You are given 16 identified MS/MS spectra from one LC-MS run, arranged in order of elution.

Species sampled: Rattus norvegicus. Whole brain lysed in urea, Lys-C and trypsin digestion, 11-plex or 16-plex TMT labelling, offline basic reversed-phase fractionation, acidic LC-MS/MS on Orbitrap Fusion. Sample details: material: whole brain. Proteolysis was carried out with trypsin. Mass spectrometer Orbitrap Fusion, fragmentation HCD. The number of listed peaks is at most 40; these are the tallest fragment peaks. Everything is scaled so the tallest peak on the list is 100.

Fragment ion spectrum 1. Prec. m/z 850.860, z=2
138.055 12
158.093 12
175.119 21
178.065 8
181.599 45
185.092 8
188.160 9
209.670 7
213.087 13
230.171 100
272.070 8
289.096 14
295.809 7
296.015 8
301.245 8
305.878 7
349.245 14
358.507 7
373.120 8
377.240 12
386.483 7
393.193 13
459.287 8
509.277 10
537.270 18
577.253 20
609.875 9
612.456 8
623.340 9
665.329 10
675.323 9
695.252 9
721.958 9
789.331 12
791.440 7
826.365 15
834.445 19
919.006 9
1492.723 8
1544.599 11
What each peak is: y1 175.119 | y4 577.253 | y6 789.331 | b1 377.240 | b2 537.270 | b3 665.329 | y1-17 158.093 | a1 349.245 | a2 509.277 | PDC(+57.02) internal 373.120 | whole tag 230.171
Possible peptides:
* (+229.16)-FC(+57.02)QC(+57.02)SPDC(+57.02)QNR | very high
Chemical formula: C64[13C]4H106N21[15N]O23S3

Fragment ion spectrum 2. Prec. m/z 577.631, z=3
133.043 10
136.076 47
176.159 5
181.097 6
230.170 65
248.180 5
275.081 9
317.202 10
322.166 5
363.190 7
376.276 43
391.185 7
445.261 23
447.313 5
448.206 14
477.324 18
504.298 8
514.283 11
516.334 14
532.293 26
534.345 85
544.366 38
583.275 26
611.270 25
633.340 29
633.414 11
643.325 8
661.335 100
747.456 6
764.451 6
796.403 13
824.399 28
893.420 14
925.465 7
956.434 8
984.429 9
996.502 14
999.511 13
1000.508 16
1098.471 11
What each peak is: y1 376.276 | y2 477.324 | y3 534.345 | y4 633.414 | y5 747.456 | b1 317.202 | b2 445.261 | b3 532.293 | b4 661.335 | b5 824.399 | b6 984.429 | b7 1098.471 | y3-18 516.334 | b3-18 514.283 | b4-18 643.325 | a3 504.298 | a4 633.340 | a5 796.403 | a6 956.434 | C(+57.02)N internal 275.081 | immonium C(cam) 133.043 | immonium Y 136.076 | whole tag 230.170
Possible peptides:
* (+229.16)-SQSEYC(+57.02)NVGTK(+229.16) | very high
Chemical formula: C67[13C]8H121N17[15N]2O25S

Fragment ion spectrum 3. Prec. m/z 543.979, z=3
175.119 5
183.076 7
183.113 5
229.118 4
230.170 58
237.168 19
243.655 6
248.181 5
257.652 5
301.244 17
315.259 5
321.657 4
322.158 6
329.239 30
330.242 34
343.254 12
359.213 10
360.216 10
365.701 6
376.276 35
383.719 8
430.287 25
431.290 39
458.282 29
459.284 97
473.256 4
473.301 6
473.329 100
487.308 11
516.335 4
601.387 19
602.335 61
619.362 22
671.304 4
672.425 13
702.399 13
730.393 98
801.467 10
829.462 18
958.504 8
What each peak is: y1 376.276 | y2 473.329 | y2^2 237.168 | y4 601.387 | y5 672.425 | y6 801.467 | b1 343.254 | b2 430.287 | b3 487.308 | b4 602.335 | b5 730.393 | b6 829.462 | b7 958.504 | a1 315.259 | a5 702.399 | VE internal 229.118 | whole tag 230.170
Possible peptides:
* (+229.16)-LSGDQVEAGAPK(+229.16) | very high
Chemical formula: C65[13C]8H122N16[15N]2O23

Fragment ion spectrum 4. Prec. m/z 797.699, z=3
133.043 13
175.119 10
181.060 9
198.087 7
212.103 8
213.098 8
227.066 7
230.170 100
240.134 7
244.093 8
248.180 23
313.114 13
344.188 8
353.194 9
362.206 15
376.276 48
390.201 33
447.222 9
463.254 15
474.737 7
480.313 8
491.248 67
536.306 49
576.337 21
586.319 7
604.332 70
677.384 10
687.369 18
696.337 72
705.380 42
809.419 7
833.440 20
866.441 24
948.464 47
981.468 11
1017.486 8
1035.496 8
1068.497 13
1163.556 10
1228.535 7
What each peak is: y1 376.276 | y2 536.306 | y3 696.337 | y4 809.419 | y5 866.441 | y6 981.468 | y7 1068.497 | y8 1228.535 | b1 390.201 | b2 491.248 | b3 604.332 | b4 705.380 | b5 833.440 | b6 948.464 | b7 1035.496 | b8 1163.556 | b3-18 586.319 | b4-18 687.369 | b7-18 1017.486 | a1 362.206 | a2 463.254 | a3 576.337 | a4 677.384 | QD internal 244.093 | immonium C(cam) 133.043 | whole tag 230.170
Possible peptides:
* (+229.16)-C(+57.02)TLTQDSQC(+57.02)SDGLC(+57.02)C(+57.02)K(+229.16) | very high
Chemical formula: C88[13C]8H161N25[15N]2O35S4

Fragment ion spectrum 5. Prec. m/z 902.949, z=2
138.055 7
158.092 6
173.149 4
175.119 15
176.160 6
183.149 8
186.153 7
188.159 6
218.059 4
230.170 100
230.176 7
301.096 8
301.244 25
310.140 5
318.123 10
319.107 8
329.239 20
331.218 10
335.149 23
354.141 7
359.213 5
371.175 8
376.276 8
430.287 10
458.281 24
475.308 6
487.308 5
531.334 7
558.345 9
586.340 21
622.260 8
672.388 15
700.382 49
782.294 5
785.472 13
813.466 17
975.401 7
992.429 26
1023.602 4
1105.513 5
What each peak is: y1 175.119 | y2 335.149 | y5 622.260 | y6 782.294 | y8 992.429 | y9 1105.513 | b1 329.239 | b2 458.281 | b3 586.340 | b4 700.382 | b5 813.466 | b7 1023.602 | y1-17 158.092 | y2-17 318.123 | y8-17 975.401 | a1 301.244 | a2 430.287 | a3 558.345 | a4 672.388 | a5 785.472 | C(+57.02)G internal 218.059 | C(+57.02)GT-18 internal 301.096 | C(+57.02)GT internal 319.107 | PLC(+57.02) internal 371.175 | whole tag 230.170
Possible peptides:
* (+229.16)-VEQNLPLC(+57.02)GTEC(+57.02)R | very high
Chemical formula: C71[13C]4H126N21[15N]O25S2

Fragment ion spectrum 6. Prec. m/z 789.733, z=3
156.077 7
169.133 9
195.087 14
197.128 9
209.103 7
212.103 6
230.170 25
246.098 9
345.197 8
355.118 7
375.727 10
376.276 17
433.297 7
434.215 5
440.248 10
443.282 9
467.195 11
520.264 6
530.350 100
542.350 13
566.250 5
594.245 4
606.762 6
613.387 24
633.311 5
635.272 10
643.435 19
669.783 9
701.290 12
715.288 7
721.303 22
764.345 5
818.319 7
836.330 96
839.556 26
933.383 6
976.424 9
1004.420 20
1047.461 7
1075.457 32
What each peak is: y1 376.276 | y2 433.297 | y3 530.350 | y4 643.435 | y6 839.556 | b1 345.197 | b4 721.303 | b5 836.330 | b6 933.383 | b7 1004.420 | b8 1075.457 | b9^2 606.762 | b10^2 635.272 | b11^2 715.288 | b5-18 818.319 | a7 976.424 | a8 1047.461 | VP-28 internal 169.133 | HG internal 195.087 | VP internal 197.128 | AH internal 209.103 | HGC(+57.02) internal 355.118 | PAAHG internal 434.215 | PAAHGC(+57.02) internal 594.245 | whole tag 230.170
Possible peptides:
* (+229.16)-DC(+57.02)TDDPAAHGC(+57.02)VPVLPGK(+229.16) | very high
Chemical formula: C95[13C]8H165N25[15N]2O32S2

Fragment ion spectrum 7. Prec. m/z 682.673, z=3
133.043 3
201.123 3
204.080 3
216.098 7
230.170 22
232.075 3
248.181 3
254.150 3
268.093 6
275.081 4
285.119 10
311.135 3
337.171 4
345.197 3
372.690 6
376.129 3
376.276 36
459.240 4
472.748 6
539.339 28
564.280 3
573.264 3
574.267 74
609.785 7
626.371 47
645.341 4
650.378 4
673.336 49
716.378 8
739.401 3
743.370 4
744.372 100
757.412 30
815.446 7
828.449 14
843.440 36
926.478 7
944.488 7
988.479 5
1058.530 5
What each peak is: y1 376.276 | y2 539.339 | y3 626.371 | y4 757.412 | y5 828.449 | y6 988.479 | b1 345.197 | b2 459.240 | b3 574.267 | b4 673.336 | b5 744.372 | b6 843.440 | b7 944.488 | b8 1058.530 | y4-18 739.401 | b7-18 926.478 | a4 645.341 | a5 716.378 | a6 815.446 | VT internal 201.123 | C(+57.02)A-28 internal 204.080 | TN internal 216.098 | C(+57.02)A internal 232.075 | NC(+57.02) internal 275.081 | TNC(+57.02) internal 376.129 | immonium C(cam) 133.043 | whole tag 230.170
Possible peptides:
* (+229.16)-DNDVAVTNC(+57.02)AMSYK(+229.16) | very high
Chemical formula: C80[13C]8H142N20[15N]2O29S2

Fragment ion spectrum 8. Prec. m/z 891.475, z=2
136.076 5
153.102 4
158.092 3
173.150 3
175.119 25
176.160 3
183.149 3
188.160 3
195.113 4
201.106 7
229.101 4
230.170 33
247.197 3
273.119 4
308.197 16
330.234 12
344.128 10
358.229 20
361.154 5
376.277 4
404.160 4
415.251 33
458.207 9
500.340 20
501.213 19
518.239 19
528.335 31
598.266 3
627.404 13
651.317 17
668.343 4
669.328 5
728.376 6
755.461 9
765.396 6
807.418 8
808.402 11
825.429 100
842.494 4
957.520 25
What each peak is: y1 175.119 | y4 518.239 | y6 728.376 | y7 825.429 | b1 358.229 | b2 415.251 | b3 528.335 | b4 627.404 | b5 755.461 | b6 842.494 | b7 957.520 | y1-17 158.092 | y2-17 273.119 | y3-17 404.160 | y4-17 501.213 | y7-18 807.418 | y7-17 808.402 | a1 330.234 | a3 500.340 | PP internal 195.113 | PM-28 internal 201.106 | PM internal 229.101 | PPI internal 308.197 | PMD internal 344.128 | PPIPMD internal 651.317 | whole tag 230.170
Possible peptides:
* (+229.16)-QGIVQSDPPIPMDR | very high
Chemical formula: C74[13C]4H129N20[15N]O24S

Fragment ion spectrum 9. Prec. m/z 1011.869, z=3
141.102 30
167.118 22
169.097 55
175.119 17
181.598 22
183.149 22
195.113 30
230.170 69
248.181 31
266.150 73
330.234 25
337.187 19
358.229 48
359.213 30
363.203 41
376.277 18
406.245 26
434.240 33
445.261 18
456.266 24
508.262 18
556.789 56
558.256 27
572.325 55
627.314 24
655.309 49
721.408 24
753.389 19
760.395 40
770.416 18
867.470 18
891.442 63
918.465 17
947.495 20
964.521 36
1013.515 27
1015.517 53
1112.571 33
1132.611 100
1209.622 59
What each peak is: y1 175.119 | y7 760.395 | y9 918.465 | y10 1015.517 | y10^2 508.262 | y11 1112.571 | y11^2 556.789 | y12 1209.622 | b1 359.213 | b2 456.266 | b5 721.408 | b7 1013.515 | PPA internal 266.150 | PAPA internal 337.187 | PPPA internal 363.203 | PPAPA internal 434.240 | PPAYE internal 558.256 | PPPAYE internal 655.309 | whole tag 230.170
Possible peptides:
* (+229.16)-EPPPAYEPPAPAPAPLPPPSAPSVQSSR | high
Chemical formula: C136[13C]4H214N33[15N]O41

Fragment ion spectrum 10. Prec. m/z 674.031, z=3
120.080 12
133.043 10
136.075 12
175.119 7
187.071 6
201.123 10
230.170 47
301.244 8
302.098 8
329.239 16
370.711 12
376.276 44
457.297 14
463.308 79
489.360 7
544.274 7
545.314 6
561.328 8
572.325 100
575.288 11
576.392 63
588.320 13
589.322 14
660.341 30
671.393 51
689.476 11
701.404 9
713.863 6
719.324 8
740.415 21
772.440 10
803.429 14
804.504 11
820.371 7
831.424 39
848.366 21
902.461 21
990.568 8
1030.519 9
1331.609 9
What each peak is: y1 376.276 | y2 463.308 | y3 576.392 | y4 689.476 | y5 804.504 | y7 990.568 | b1 329.239 | b2 457.297 | b3 572.325 | b4 671.393 | b5 831.424 | b6 902.461 | b7 1030.519 | b10 1331.609 | a1 301.244 | a5 803.429 | GE internal 187.071 | LS internal 201.123 | GED internal 302.098 | immonium C(cam) 133.043 | whole tag 230.170
Possible peptides:
* (+229.16)-VQDVC(+57.02)AQGEDILSK(+229.16) | very high
Chemical formula: C80[13C]8H148N20[15N]2O29S

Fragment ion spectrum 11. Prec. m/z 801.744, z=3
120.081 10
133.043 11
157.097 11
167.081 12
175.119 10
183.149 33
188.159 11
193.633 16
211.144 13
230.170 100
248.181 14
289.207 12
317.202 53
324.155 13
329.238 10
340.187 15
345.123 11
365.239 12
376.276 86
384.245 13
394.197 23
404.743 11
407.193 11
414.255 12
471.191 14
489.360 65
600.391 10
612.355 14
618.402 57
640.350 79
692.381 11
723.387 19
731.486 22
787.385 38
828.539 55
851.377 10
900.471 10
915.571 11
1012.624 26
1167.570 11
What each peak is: y1 376.276 | y2 489.360 | y3 618.402 | y4 731.486 | y5 828.539 | y6 915.571 | y7 1012.624 | b1 317.202 | b2 414.255 | b4 640.350 | b5 787.385 | b6 900.471 | y3-18 600.391 | b5-64 723.387 | b9-64 1167.570 | a1 289.207 | a4 612.355 | PL-28 internal 183.149 | PL internal 211.144 | PPE internal 324.155 | PLE internal 340.187 | C(+57.02)PS internal 345.123 | PPEM(+15.99) internal 471.191 | immonium C(cam) 133.043 | whole tag 230.170
Possible peptides:
* (+229.16)-SPPEM(+15.99)LESDC(+57.02)PSPLELK(+229.16) | very high
Chemical formula: C98[13C]8H173N21[15N]2O35S2

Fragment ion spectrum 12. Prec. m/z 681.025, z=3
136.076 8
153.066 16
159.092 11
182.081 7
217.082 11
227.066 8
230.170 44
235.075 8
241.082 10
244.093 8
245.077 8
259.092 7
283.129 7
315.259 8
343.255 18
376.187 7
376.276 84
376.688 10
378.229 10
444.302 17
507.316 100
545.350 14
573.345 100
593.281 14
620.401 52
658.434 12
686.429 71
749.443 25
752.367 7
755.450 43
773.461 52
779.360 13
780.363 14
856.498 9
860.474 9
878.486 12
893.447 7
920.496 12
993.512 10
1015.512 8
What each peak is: y1 376.276 | y2 507.316 | y3 620.401 | y4 749.443 | y5 878.486 | y6 993.512 | b1 343.255 | b2 444.302 | b3 573.345 | b4 686.429 | b5 773.461 | b6 920.496 | y5-18 860.474 | b5-18 755.450 | b6-64 856.498 | a1 315.259 | a3 545.350 | a4 658.434 | DE-28 internal 217.082 | DE-18 internal 227.066 | SM(+15.99) internal 235.075 | EE-18 internal 241.082 | QD internal 244.093 | DE internal 245.077 | EE internal 259.092 | whole tag 230.170
Possible peptides:
* (+229.16)-LTELSM(+15.99)QDEELMK(+229.16) | very high
Chemical formula: C81[13C]8H151N17[15N]2O30S2

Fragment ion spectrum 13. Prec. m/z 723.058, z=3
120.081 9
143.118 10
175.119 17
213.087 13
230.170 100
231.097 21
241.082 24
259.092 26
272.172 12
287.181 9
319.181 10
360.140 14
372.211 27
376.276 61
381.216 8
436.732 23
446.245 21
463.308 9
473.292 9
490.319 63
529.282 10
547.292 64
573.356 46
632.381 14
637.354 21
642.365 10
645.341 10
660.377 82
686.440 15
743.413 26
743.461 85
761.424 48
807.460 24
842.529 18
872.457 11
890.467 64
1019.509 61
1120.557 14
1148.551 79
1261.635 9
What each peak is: y1 376.276 | y2 490.319 | y3 637.354 | y3^2 319.181 | y5 807.460 | b2 446.245 | b3 547.292 | b4 660.377 | b5 761.424 | b6 890.467 | b7 1019.509 | b8 1148.551 | b9 1261.635 | y2-17 473.292 | y3-64 573.356 | y3-64^2 287.181 | y4-64 686.440 | y5-64 743.461 | y6-64 842.529 | b3-18 529.282 | b4-18 642.365 | b5-18 743.413 | b6-18 872.457 | a4 632.381 | a8 1120.557 | ET-18 internal 213.087 | ET internal 231.097 | EE-18 internal 241.082 | EE internal 259.092 | TEE internal 360.140 | whole tag 230.170
Possible peptides:
* (+229.16)-SETITEEELVGLM(+15.99)NK(+229.16) | very high
Chemical formula: C87[13C]8H161N19[15N]2O33S

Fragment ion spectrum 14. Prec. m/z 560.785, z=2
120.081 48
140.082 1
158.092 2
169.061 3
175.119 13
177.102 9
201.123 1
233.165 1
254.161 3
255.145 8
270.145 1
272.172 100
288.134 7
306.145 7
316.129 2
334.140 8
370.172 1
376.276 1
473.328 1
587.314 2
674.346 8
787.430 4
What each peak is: y1 175.119 | y2 272.172 | y5 587.314 | y6 674.346 | y7 787.430 | b3 334.140 | y1-17 158.092 | y2-18 254.161 | y2-17 255.145 | y3-17 370.172 | b2-18 169.061 | b3-18 316.129 | a3 306.145 | LS internal 201.123 | immonium F 120.081
Possible peptides:
* (+42.01)-SGFLSSLDPR | very high
Chemical formula: C49H77N13O17

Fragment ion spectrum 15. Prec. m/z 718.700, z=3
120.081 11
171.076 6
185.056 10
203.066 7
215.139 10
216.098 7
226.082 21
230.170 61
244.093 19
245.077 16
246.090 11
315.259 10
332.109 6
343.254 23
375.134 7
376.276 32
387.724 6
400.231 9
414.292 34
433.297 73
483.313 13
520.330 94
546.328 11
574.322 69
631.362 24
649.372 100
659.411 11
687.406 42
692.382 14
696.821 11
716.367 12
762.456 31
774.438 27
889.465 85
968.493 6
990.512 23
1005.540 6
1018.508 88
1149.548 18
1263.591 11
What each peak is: y1 376.276 | y2 433.297 | y3 520.330 | y4 649.372 | y5 762.456 | y7 1005.540 | b1 343.254 | b2 414.292 | b3 574.322 | b4 687.406 | b5 774.438 | b6 889.465 | b7 1018.508 | b8 1149.548 | b9 1263.591 | y4-18 631.362 | a1 315.259 | a3 546.328 | a4 659.411 | a7 990.512 | SD-18 internal 185.056 | SD internal 203.066 | NE-28 internal 216.098 | NE-18 internal 226.082 | NE internal 244.093 | DE internal 245.077 | MN internal 246.090 | SDE internal 332.109 | EMN internal 375.134 | whole tag 230.170
Possible peptides:
* (+229.16)-LAC(+57.02)LSDEMNEIESGK(+229.16) | very high
Chemical formula: C84[13C]8H154N20[15N]2O32S2

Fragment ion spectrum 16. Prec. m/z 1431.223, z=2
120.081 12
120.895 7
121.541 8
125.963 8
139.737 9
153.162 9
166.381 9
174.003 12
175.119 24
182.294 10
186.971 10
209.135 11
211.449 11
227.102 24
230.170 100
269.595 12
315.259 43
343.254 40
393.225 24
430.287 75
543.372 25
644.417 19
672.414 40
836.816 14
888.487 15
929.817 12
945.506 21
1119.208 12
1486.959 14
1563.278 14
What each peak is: y1 175.119 | y3 393.225 | b1 343.254 | b2 430.287 | b3 543.372 | b4 672.414 | b6 888.487 | b7 945.506 | a1 315.259 | a4 644.417 | PE internal 227.102 | immonium F 120.081 | whole tag 230.170
Possible peptides:
* (+229.16)-LSLESEGANEGAAAAPELSALEEAFR | high
Chemical formula: C120[13C]4H198N31[15N]O45